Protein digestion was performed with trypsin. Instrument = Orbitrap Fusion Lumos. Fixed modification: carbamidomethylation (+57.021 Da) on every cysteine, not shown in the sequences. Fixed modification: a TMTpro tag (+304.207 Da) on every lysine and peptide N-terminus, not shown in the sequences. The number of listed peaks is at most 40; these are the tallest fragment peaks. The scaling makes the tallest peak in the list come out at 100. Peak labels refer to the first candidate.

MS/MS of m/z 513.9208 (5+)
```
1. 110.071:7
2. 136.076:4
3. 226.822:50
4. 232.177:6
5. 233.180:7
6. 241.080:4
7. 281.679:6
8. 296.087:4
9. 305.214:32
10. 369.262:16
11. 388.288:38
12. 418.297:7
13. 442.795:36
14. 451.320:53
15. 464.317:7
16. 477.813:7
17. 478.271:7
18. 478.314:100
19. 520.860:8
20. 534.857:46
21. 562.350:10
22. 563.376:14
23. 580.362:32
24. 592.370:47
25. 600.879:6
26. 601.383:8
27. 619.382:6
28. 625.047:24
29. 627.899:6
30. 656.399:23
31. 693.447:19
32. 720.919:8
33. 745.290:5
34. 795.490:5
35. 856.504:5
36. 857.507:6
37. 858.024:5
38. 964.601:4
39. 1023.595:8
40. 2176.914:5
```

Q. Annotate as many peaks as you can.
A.
  281.679 y2-H2O++
  305.214 whole tag
  369.262 b1++
  442.795 b2++
  451.320 y1
  478.314 b3++
  534.857 b4++
  562.350 y2-H2O
  563.376 y4++
  580.362 y2
  592.370 b5++
  619.382 y5-NH3++
  625.047 b8+++
  627.899 y5++
  656.399 b6++
  693.447 y3
  720.919 b7++

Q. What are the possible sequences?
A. KFAIDQEKLEK [99%]